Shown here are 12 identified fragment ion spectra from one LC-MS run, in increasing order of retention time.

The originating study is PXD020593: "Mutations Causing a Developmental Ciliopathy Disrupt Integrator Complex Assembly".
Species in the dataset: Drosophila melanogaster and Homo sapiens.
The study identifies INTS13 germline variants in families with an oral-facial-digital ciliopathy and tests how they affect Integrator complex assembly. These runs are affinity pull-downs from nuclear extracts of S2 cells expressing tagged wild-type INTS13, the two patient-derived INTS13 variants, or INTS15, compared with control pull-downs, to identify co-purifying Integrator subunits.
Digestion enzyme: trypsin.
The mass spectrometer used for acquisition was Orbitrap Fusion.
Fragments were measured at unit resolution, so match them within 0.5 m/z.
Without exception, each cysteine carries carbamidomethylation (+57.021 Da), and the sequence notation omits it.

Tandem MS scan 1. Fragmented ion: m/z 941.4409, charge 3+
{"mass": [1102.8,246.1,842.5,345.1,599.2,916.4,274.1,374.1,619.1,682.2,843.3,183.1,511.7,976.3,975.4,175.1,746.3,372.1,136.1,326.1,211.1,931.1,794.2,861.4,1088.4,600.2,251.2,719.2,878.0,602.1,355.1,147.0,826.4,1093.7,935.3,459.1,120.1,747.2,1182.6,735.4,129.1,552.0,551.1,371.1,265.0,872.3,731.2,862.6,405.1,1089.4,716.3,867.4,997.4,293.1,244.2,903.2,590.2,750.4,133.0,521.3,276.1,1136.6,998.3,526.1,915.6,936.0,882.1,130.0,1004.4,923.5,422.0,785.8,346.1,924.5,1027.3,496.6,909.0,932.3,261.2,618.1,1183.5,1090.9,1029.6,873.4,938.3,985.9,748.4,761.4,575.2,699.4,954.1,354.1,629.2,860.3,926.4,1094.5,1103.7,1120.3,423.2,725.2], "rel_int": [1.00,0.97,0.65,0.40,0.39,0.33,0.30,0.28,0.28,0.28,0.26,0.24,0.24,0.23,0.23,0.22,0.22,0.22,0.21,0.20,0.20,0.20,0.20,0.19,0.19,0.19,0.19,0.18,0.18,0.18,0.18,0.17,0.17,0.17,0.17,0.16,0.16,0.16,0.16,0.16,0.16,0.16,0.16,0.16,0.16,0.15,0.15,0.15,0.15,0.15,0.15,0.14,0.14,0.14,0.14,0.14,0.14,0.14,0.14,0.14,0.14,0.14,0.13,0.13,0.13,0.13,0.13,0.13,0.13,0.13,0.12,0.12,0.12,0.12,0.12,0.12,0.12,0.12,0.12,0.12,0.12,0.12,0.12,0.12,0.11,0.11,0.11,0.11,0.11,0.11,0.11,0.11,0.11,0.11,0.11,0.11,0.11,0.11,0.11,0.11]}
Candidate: CLANCPLYFPENSPDGQKLNVEEK (confidence 0.99)
Calculated monoisotopic mass: 2821.3051 Da | Intensity explained: 33% | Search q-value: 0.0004 | Measured neutral mass: 2821.301 Da
Peaks accounted for: 1102.8 y19²⁺ or b19²⁺, 246.1 a2, 842.5 y15²⁺, 345.1 b3, 916.4 y16²⁺, 274.1 b2, 619.1 b5, 975.4 b8-NH3, 136.1 imm(Y), 794.2 y14²⁺, 147.0 y1, 459.1 b4, 120.1 imm(F), 1182.6 y20²⁺, 405.1 y3, 716.3 b6, 997.4 y17²⁺, 133.0 a1, 276.1 y2, 618.1 y5

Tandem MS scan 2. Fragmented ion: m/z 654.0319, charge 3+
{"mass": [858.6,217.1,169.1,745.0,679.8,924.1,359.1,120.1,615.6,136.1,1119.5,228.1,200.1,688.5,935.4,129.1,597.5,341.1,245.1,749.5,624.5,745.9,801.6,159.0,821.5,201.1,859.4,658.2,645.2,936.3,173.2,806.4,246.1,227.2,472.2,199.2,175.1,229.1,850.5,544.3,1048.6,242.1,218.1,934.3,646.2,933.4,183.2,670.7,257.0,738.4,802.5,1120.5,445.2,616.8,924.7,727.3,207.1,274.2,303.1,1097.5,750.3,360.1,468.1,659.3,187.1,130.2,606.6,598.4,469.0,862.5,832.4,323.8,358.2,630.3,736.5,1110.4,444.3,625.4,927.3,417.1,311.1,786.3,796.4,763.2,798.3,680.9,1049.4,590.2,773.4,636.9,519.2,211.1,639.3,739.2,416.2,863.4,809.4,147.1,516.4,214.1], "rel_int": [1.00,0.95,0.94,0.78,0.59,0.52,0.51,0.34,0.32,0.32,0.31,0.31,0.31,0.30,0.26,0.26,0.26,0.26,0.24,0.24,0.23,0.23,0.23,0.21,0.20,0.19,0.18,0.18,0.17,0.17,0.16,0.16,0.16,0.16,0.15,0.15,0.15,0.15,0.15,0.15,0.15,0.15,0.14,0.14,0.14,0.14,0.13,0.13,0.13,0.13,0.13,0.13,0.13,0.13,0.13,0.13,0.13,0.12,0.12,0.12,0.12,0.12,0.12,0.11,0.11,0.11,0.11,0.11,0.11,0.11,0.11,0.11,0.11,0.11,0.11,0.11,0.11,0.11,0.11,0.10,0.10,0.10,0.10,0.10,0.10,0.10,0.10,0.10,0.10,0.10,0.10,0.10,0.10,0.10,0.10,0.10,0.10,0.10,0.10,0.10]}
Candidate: IMNLLQQALNYNQLRK (confidence 0.99)
Calculated monoisotopic mass: 1959.0724 Da | Intensity explained: 38% | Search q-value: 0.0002 | Measured neutral mass: 1959.074 Da
Peaks accounted for: 858.6 y14²⁺, 217.1 a2, 745.0 y12²⁺, 924.1 y15²⁺, 359.1 b3, 136.1 imm(Y), 1119.5 y9, 688.5 y11²⁺, 129.1 y1-H2O, 341.1 b3-H2O, 245.1 b2, 624.5 y10²⁺, 801.6 y13²⁺, 821.5 y6, 472.2 b4, 544.3 y4, 1048.6 y8, 1120.5 y9 isotope, 303.1 y2, 360.1 b3 isotope, 444.3 a4, 1049.4 y8 isotope, 416.2 y3, 147.1 y1

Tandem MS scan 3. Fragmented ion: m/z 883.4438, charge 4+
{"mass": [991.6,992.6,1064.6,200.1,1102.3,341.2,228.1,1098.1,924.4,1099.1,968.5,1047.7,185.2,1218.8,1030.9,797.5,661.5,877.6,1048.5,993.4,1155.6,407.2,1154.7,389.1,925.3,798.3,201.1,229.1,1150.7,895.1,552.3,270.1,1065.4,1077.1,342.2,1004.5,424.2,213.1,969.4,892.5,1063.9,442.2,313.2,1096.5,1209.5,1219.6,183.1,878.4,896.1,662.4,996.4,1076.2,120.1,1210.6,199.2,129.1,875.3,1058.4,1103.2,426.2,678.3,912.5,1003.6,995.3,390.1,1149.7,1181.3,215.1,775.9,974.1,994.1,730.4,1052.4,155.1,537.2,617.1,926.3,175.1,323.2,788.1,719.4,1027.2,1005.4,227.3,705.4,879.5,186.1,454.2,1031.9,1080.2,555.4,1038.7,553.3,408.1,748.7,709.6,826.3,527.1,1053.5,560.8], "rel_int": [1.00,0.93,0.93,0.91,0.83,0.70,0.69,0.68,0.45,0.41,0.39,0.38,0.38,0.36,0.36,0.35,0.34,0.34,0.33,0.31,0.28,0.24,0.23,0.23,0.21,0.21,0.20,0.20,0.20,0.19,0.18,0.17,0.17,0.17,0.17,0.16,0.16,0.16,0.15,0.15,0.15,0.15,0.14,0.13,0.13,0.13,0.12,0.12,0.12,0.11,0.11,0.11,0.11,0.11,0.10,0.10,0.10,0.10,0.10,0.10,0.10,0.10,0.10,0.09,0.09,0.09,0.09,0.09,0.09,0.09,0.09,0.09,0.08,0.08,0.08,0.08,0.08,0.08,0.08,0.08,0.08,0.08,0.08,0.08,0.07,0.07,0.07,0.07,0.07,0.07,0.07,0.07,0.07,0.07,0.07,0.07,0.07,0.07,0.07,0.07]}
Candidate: NLITLGGQHQGIFGLPMCPTLTEKPCDYITR (confidence 0.99)
Calculated monoisotopic mass: 3529.7520 Da | Intensity explained: 38% | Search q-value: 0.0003 | Measured neutral mass: 3529.746 Da
Peaks accounted for: 991.6 y16²⁺, 200.1 a2, 1102.3 y29³⁺, 341.2 b3, 228.1 b2, 924.4 y7, 1030.9 y27³⁺, 797.5 b8 or y13²⁺, 661.5 y16³⁺, 877.6 y14²⁺, 389.1 y3, 925.3 y7 isotope, 552.3 y4, 424.2 b4-H2O, 442.2 b4, 313.2 a3, 120.1 imm(F), 775.9 b15²⁺, 1052.4 y8, 175.1 y1, 323.2 b3-H2O, 719.4 b14²⁺, 555.4 b5, 553.3 y4 isotope, 1053.5 y8 isotope, 560.8 b11²⁺

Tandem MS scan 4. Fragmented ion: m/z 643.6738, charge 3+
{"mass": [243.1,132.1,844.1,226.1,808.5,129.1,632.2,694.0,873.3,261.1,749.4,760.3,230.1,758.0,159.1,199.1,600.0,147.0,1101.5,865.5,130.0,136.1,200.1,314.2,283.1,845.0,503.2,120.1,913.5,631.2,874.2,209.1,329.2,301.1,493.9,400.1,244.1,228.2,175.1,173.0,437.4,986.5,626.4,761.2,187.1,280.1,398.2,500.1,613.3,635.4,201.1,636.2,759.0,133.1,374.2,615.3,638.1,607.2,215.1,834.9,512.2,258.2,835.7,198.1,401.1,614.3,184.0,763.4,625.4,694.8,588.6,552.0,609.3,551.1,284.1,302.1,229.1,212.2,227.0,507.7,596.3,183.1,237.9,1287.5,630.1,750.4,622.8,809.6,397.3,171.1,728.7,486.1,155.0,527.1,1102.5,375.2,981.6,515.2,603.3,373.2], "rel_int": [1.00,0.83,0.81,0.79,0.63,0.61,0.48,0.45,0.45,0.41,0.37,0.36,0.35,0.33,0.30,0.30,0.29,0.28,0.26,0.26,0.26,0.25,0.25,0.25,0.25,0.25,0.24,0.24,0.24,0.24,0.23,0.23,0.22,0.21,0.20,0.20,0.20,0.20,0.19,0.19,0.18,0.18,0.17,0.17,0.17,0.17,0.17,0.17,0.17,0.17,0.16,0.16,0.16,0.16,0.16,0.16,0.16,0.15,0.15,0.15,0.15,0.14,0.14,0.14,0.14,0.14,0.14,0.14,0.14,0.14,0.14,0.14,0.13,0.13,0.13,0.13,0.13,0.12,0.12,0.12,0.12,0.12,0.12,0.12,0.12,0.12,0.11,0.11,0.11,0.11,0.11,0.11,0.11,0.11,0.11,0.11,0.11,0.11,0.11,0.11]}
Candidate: NQATQVWDILEKELNK (confidence 0.99)
Calculated monoisotopic mass: 1928.0003 Da | Intensity explained: 38% | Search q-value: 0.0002 | Measured neutral mass: 1928.000 Da
Peaks accounted for: 243.1 b2, 844.1 y14²⁺, 808.5 y13²⁺, 129.1 y1-H2O, 694.0 y11²⁺, 873.3 y7, 261.1 y2, 760.3 y6, 758.0 y12²⁺, 159.1 imm(W), 147.0 y1, 1101.5 y9, 314.2 b3, 503.2 y4, 631.2 y5, 874.2 y7 isotope, 493.9 y8²⁺, 437.4 y7²⁺, 986.5 y8, 761.2 y6 isotope, 613.3 y5-H2O, 374.2 y3, 215.1 a2, 834.9 b14²⁺ or y14-H2O²⁺, 1102.5 y9 isotope, 515.2 a5

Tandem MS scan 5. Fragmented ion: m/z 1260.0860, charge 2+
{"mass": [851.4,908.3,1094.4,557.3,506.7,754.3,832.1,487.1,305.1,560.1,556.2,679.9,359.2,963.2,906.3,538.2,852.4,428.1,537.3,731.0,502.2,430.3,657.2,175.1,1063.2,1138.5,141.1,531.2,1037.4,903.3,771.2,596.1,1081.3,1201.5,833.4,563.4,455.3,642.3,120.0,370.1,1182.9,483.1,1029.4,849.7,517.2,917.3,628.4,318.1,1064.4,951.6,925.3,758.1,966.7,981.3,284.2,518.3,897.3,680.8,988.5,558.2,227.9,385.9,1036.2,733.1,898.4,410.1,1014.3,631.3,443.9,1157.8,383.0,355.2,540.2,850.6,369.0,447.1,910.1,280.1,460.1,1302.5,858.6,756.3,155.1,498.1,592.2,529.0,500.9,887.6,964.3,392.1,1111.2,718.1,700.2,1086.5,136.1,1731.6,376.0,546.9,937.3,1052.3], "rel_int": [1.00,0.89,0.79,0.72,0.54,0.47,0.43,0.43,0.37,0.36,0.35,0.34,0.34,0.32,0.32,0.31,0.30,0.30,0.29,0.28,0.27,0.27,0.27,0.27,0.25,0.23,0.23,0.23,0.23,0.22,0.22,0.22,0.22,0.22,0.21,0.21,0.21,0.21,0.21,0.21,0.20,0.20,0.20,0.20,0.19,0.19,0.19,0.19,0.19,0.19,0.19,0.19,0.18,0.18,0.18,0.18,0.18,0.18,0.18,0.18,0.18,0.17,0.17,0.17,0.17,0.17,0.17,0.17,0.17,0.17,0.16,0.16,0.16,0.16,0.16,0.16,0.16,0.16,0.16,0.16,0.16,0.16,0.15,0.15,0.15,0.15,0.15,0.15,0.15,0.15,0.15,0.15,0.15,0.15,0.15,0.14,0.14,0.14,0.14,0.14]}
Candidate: IDEEYMSLMAELGEGPPPPSASAK (confidence 0.99)
Calculated monoisotopic mass: 2518.1607 Da | Intensity explained: 23% | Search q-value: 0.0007 | Measured neutral mass: 2518.157 Da
Peaks accounted for: 851.4 y9, 908.3 y10, 1094.4 y12, 754.3 y8, 487.1 b4, 305.1 y3, 560.1 y6, 852.4 y9 isotope, 657.2 y7, 1037.4 y11, 981.3 b8, 136.1 imm(Y), 376.0 y4

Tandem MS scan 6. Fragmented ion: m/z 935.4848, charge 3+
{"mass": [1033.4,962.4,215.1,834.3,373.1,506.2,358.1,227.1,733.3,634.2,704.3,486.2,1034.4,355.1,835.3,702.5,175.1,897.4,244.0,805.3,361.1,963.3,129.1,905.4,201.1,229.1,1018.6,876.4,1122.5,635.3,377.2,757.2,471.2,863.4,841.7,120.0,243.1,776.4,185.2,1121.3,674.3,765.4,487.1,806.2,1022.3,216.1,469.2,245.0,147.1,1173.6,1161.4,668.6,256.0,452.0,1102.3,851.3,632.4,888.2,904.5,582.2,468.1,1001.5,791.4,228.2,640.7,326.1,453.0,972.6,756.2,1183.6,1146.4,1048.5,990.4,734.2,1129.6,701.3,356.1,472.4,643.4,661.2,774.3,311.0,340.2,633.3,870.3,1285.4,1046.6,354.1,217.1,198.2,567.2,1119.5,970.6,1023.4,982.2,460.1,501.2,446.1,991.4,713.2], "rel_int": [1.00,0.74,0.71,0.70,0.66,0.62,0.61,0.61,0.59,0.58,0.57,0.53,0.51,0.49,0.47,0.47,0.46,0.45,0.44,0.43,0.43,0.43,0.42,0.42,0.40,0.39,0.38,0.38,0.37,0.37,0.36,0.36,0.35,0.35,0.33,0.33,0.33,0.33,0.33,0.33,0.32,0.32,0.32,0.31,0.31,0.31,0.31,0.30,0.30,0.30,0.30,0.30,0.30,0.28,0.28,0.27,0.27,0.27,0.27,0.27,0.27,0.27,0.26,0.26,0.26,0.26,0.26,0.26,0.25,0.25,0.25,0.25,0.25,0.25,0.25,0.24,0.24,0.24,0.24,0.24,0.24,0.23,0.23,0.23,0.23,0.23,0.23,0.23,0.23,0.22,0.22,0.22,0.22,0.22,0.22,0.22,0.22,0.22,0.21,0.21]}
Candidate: KSPSFNLNITALNEELAQTVQETTR (confidence 0.99)
Calculated monoisotopic mass: 2803.4352 Da | Intensity explained: 26% | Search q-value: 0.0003 | Measured neutral mass: 2803.433 Da
Peaks accounted for: 1033.4 y9, 962.4 y8, 834.3 y7, 506.2 y4, 733.3 y6, 634.2 y5, 1034.4 y9 isotope, 835.3 y7 isotope, 175.1 y1, 963.3 y8 isotope, 377.2 y3, 120.0 imm(F), 765.4 b14²⁺, 1173.6 b11, 1001.5 b9, 734.2 y6 isotope, 1129.6 y20²⁺ or y10-NH3, 701.3 b13²⁺, 661.2 b6, 774.3 b7, 501.2 b9²⁺

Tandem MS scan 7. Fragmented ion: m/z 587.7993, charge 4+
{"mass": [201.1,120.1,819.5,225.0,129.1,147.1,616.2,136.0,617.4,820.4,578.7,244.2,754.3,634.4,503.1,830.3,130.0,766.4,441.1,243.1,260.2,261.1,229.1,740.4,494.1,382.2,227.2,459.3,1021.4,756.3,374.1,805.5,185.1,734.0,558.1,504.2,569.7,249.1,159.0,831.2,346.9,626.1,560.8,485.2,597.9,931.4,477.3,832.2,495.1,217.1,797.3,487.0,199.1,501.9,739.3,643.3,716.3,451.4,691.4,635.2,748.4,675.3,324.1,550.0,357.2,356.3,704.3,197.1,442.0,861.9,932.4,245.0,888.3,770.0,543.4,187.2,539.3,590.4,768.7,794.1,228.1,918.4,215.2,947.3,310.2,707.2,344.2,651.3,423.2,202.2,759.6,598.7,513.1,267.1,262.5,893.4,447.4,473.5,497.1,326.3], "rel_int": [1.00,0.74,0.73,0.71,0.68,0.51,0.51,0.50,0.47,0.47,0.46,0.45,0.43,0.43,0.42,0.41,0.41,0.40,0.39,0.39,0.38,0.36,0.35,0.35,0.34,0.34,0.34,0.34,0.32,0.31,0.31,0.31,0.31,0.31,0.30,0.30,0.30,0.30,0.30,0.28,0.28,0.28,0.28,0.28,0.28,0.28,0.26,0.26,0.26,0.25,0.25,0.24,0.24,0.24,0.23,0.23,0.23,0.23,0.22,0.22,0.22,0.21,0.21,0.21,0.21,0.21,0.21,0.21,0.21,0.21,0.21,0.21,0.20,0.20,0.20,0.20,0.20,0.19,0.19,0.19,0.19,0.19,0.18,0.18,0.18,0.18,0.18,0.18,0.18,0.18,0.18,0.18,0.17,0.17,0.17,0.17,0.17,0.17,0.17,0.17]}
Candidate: MDEHLILDNFVQHYVFSLK (confidence 0.99)
Calculated monoisotopic mass: 2347.1671 Da | Intensity explained: 22% | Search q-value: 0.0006 | Measured neutral mass: 2347.168 Da
Peaks accounted for: 120.1 imm(F), 129.1 y1-H2O, 147.1 y1, 136.0 imm(Y), 634.4 y10²⁺, 260.2 y2, 494.1 y4, 1021.4 y8, 756.3 y6, 805.5 y13²⁺, 626.1 b5, 560.8 y9²⁺, 477.3 y4-NH3, 739.3 b6, 691.4 y11²⁺, 861.9 y14²⁺, 918.4 y15²⁺, 513.1 b4, 893.4 y7

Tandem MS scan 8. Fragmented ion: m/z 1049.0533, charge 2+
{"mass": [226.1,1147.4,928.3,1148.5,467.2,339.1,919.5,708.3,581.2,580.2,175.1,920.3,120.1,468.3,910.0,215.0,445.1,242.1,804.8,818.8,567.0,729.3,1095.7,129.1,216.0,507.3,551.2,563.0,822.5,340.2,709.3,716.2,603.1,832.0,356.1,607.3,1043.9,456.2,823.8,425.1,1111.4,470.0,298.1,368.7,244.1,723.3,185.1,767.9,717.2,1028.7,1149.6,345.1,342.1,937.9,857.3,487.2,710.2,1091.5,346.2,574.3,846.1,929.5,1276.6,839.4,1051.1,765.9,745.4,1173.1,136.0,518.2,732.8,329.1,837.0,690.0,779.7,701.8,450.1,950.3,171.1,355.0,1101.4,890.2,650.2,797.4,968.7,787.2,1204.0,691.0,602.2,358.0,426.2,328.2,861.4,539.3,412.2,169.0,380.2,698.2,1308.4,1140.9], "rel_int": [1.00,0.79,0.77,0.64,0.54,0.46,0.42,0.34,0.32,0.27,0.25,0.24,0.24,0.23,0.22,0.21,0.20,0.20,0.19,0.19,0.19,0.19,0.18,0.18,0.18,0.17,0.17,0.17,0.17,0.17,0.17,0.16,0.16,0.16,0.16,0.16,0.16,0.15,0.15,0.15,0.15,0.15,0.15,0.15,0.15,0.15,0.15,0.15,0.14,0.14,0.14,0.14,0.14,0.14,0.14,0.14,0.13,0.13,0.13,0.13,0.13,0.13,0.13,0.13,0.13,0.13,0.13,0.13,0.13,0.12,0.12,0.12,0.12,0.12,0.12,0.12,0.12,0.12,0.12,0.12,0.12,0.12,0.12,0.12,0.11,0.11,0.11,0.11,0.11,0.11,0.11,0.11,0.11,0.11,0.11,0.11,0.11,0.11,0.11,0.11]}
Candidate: EIPQIQIQPMPFGMALQR (confidence 0.99)
Calculated monoisotopic mass: 2096.0911 Da | Intensity explained: 23% | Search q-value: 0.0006 | Measured neutral mass: 2096.092 Da
Peaks accounted for: 1147.4 y10, 928.3 y16²⁺, 1148.5 y10 isotope, 919.5 y8, 581.2 b5, 175.1 y1, 120.1 imm(F), 215.0 a2, 822.5 b7 or y7, 487.2 y4, 574.3 y10²⁺, 450.1 b4-H2O, 950.3 b8

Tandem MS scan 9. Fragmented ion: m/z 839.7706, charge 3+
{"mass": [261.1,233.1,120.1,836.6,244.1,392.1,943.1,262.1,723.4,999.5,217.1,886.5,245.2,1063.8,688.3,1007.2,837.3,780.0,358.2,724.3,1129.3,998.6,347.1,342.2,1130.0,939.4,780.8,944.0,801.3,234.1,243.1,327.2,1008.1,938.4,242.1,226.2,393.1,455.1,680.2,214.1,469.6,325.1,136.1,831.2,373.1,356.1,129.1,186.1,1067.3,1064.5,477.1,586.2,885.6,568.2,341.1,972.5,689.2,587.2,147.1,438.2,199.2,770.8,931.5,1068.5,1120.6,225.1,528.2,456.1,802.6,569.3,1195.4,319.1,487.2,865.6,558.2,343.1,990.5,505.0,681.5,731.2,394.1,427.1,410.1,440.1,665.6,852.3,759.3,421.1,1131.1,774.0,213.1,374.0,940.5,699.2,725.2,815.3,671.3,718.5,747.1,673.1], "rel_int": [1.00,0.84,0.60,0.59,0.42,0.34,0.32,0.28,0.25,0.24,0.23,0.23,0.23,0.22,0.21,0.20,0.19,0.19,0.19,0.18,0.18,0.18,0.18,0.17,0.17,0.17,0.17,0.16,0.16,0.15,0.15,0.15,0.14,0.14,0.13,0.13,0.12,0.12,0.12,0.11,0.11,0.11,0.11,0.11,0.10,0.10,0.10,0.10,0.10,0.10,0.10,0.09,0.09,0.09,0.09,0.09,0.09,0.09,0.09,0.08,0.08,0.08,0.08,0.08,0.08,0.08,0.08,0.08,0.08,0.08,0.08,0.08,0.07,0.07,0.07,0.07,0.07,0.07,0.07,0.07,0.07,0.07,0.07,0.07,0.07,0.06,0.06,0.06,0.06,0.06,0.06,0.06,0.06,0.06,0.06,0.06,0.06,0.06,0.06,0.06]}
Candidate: FLMLQNVLLSYQEHLCGLNPK (confidence 0.99)
Calculated monoisotopic mass: 2516.2920 Da | Intensity explained: 48% | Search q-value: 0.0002 | Measured neutral mass: 2516.290 Da
Peaks accounted for: 261.1 b2, 233.1 a2, 120.1 imm(F), 836.6 y14²⁺, 244.1 y2, 392.1 b3, 943.1 y16²⁺, 723.4 y12²⁺, 886.5 y15²⁺, 1063.8 y18²⁺, 688.3 y6, 1007.2 y17²⁺, 780.0 y13²⁺, 358.2 y3, 1129.3 y19²⁺, 801.3 y7, 243.1 b2-H2O, 938.4 y8, 393.1 b3 isotope, 136.1 imm(Y), 1067.3 y9, 341.1 y3-NH3, 689.2 y6 isotope, 147.1 y1, 528.2 y5, 1195.4 y10, 487.2 b4-H2O

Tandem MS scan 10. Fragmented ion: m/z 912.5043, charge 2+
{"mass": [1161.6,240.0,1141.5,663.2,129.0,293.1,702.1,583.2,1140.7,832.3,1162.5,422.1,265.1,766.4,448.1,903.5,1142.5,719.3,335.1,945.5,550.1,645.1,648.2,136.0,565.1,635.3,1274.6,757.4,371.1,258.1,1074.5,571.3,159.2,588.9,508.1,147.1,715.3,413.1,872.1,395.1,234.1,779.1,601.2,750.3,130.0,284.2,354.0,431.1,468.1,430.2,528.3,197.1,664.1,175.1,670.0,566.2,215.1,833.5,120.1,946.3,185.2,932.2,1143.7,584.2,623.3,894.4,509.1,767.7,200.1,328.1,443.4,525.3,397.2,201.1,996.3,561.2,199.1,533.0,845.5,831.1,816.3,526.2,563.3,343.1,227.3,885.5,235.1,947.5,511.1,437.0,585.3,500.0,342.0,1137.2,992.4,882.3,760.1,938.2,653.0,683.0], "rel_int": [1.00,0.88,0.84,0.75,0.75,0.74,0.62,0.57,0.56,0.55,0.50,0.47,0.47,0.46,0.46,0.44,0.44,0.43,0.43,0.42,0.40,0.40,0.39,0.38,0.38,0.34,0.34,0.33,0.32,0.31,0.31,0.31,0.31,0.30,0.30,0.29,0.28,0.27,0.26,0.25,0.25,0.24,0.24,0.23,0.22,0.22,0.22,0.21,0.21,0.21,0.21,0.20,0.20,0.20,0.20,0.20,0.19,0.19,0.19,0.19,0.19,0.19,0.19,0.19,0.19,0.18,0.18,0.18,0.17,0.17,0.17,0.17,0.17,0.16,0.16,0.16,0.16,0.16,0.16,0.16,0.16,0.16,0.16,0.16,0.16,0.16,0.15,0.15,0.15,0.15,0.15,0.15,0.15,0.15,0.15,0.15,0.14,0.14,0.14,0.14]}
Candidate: YEEKLSEIIASLLTSK (confidence 0.99)
Calculated monoisotopic mass: 1822.9928 Da | Intensity explained: 46% | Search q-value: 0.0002 | Measured neutral mass: 1822.994 Da
Peaks accounted for: 1161.6 y11, 663.2 b5, 129.0 y1-H2O, 293.1 b2, 702.1 y13²⁺, 832.3 y8, 1162.5 y11 isotope, 422.1 b3, 265.1 a2, 766.4 y14²⁺, 448.1 y4, 903.5 precursor-H2O²⁺, 719.3 y7, 335.1 y3, 945.5 y9, 550.1 b4, 645.1 b5-H2O, 648.2 y6, 635.3 a5, 1274.6 y12, 1074.5 y10, 588.9 b10²⁺, 147.1 y1, 234.1 y2, 750.3 b6, 431.1 y4-NH3, 430.2 y4-H2O, 664.1 b5 isotope, 833.5 y8 isotope, 946.3 y9 isotope, 561.2 y5, 831.1 y15²⁺, 992.4 b8

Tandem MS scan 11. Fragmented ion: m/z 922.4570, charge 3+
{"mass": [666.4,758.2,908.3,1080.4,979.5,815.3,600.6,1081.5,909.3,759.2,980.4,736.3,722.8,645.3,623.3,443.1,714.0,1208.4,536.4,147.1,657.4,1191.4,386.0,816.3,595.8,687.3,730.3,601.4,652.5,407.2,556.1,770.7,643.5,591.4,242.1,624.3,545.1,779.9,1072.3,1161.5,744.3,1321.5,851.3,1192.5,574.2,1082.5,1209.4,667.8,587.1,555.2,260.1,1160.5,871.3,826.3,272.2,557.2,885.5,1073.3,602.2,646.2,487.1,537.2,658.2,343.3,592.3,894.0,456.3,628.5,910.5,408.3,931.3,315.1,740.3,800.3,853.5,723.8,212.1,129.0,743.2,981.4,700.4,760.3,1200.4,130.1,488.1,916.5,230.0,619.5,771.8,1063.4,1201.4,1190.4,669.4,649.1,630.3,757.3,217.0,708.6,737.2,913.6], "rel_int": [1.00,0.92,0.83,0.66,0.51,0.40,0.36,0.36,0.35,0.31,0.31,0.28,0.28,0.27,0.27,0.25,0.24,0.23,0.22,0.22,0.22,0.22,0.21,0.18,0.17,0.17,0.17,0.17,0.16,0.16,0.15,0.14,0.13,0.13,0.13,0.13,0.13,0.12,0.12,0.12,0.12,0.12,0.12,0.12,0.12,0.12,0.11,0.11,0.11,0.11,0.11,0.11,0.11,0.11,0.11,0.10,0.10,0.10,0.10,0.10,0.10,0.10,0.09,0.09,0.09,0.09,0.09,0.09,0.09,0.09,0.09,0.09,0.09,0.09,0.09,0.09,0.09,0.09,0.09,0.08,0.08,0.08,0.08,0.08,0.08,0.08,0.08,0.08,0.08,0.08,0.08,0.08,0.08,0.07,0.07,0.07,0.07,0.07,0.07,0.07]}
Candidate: DRSQSALGPCQMLLQTAGDISEFIK (confidence 0.99)
Calculated monoisotopic mass: 2764.3524 Da | Intensity explained: 60% | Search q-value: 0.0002 | Measured neutral mass: 2764.349 Da
Peaks accounted for: 666.4 b12²⁺, 758.2 b7, 908.3 y8, 1080.4 y10, 979.5 y9, 815.3 b8, 600.6 b11²⁺, 1081.5 y10 isotope, 909.3 y8 isotope, 759.2 b7 isotope, 980.4 y9 isotope, 736.3 y6, 722.8 b13²⁺, 645.3 b6, 623.3 y5, 1208.4 y11, 147.1 y1, 816.3 b8 isotope, 730.3 a7, 407.2 y3, 556.1 b5-H2O, 242.1 y2-H2O, 624.3 y5 isotope, 1072.3 b10 or b20²⁺, 1321.5 y12, 851.3 y7, 574.2 b5, 1209.4 y11 isotope, 260.1 y2, 272.2 b2, 646.2 b6 isotope, 487.1 b4, 894.0 b16²⁺, 740.3 b7-H2O, 129.0 y1-H2O, 1200.4 b11, 916.5 precursor-H2O³⁺, 1201.4 b11 isotope, 1190.4 y11-H2O, 737.2 y6 isotope

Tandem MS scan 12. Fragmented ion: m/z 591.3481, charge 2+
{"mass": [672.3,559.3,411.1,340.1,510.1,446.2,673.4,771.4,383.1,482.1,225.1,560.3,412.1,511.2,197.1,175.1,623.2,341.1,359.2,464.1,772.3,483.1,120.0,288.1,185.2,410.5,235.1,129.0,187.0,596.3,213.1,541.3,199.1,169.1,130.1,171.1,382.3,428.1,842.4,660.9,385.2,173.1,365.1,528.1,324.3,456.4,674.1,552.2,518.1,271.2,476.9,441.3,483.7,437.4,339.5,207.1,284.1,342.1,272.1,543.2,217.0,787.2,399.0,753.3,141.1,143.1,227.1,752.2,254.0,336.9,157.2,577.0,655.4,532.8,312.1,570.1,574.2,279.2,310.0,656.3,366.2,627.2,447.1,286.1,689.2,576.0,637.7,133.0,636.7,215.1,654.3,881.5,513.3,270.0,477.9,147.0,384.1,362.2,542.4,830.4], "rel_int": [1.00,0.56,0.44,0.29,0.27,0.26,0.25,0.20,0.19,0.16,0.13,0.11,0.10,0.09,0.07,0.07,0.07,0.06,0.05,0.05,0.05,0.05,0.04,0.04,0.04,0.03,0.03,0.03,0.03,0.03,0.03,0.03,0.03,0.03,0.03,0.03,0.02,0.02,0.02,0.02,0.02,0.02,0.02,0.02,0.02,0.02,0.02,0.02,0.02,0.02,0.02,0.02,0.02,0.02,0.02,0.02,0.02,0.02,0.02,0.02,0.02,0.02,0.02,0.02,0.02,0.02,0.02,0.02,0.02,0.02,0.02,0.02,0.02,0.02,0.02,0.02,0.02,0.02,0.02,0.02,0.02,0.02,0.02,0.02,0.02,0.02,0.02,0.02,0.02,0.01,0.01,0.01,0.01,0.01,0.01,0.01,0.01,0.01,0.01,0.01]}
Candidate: (-17.03)-QLDAVILSALR (confidence 0.99)
Calculated monoisotopic mass: 1180.6816 Da | Intensity explained: 73% | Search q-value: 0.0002 | Measured neutral mass: 1180.682 Da
Peaks accounted for: 672.3 y6, 559.3 y5, 411.1 b4, 340.1 b3, 510.1 b5, 446.2 y4, 673.4 y6 isotope, 771.4 y7, 383.1 a4, 482.1 a5, 225.1 b2, 560.3 y5 isotope, 412.1 b4 isotope, 511.2 b5 isotope, 197.1 a2, 175.1 y1, 623.2 b6, 359.2 y3, 772.3 y7 isotope, 288.1 y2, 541.3 y5-H2O, 428.1 y4-H2O, 842.4 y8, 207.1 b2-H2O, 447.1 y4 isotope